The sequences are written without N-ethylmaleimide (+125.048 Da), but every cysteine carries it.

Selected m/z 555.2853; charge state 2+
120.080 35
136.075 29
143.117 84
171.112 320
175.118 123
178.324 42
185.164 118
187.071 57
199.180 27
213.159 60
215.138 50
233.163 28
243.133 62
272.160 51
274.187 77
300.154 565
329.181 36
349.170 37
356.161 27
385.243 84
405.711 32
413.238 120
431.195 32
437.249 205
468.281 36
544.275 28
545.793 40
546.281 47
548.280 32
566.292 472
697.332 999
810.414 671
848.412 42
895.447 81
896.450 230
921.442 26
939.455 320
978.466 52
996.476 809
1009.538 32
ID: LGELMEYVR
Estimated probability: 0.99
Chemical formula: C49H80N12O15S; Calculated mass: 1108.5587 Da; Mass error: -2.4 ppm; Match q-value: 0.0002
Identified fragments:
136.075 immonium Y
143.117 a2
171.112 b2
175.118 y1
187.071 GE internal
215.138 EL-CO internal
243.133 EL internal
272.160 a3
274.187 y2
300.154 b3
349.170 y5^2
385.243 a4
405.711 y6^2
413.238 b4
431.195 GELM internal
437.249 y3
544.275 b5
546.281 parent-H2O^2
548.280 y4-H2O
566.292 y4
697.332 y5
810.414 y6
921.442 y7-H2O
939.455 y7
978.466 y8-H2O
996.476 y8

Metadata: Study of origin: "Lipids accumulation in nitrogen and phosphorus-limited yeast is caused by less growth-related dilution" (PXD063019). The study covers Yarrowia lipolytica and Rhodotorula toruloides. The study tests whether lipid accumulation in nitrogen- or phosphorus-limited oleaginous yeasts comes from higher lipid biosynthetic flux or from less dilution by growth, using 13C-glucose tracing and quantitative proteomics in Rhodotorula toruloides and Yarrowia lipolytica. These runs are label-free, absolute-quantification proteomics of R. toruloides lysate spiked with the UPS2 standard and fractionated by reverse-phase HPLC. Protein cleavage by trypsin. The experiment used HCD for fragmentation.